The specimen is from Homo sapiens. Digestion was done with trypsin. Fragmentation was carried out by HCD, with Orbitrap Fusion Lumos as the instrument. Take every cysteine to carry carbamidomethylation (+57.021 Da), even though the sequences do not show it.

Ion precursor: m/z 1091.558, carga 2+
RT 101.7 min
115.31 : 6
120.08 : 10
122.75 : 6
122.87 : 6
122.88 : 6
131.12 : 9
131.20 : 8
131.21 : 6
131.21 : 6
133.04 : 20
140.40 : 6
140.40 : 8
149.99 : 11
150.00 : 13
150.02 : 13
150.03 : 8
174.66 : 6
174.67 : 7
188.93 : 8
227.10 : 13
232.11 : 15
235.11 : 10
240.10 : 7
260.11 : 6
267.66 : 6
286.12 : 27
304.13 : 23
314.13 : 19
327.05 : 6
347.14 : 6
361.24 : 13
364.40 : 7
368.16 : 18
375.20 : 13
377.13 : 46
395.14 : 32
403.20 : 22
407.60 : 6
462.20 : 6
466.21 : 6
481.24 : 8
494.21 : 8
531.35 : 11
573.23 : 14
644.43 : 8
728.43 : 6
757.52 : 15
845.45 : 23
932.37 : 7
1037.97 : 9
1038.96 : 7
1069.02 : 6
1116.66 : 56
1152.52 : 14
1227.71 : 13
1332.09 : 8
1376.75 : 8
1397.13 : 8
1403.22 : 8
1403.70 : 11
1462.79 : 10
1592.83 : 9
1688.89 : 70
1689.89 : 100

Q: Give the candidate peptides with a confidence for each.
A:
#1 FSCVPESMQPFDLLGITIK, strong, 90%

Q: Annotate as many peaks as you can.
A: 1689.89: y15 iso1, 1688.89: y15, 1116.66: y10, 377.13: b3-H2O, 395.14: b3, 133.04: imm. C(cam), 314.13: int PES, 757.52: y7, 573.23: int PESMQ, 361.24: y3, 1227.71: y11-NH3, 531.35: y5, 1462.79: y13, 235.11: b2, 120.08: imm. F, 494.21: b4, 644.43: y6, 347.14: int SCV, 466.21: a4